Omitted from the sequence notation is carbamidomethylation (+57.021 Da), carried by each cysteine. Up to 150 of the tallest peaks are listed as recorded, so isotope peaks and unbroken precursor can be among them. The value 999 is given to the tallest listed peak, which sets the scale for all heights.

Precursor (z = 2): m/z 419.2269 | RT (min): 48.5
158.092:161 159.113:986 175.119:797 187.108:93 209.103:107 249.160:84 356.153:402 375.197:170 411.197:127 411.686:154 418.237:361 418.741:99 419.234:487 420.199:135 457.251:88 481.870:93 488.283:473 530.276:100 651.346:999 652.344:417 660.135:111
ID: SVYLAER (99%)
PTMs: none
Precursor mass error: +0.0 ppm
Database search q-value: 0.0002
Protein: Nucleotide-binding protein PA4465 (PA4465, Q9HVV3)
Residues: 259-265
Observed mass: 836.439 Da
Ions assigned: 175.119 y1; 375.197 y3; 488.283 y4; 651.346 y5; 187.108 b2; 158.092 y1-NH3; 159.113 a2; 652.344 y5 13C

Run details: This sample is of Pseudomonas aeruginosa PAO1 origin. Experimental condition: material: cells; medium: M9 minimal medium; time: 16 h (mid-log phase). Proteins were proteolysed with trypsin. The spectra were recorded on Q Exactive.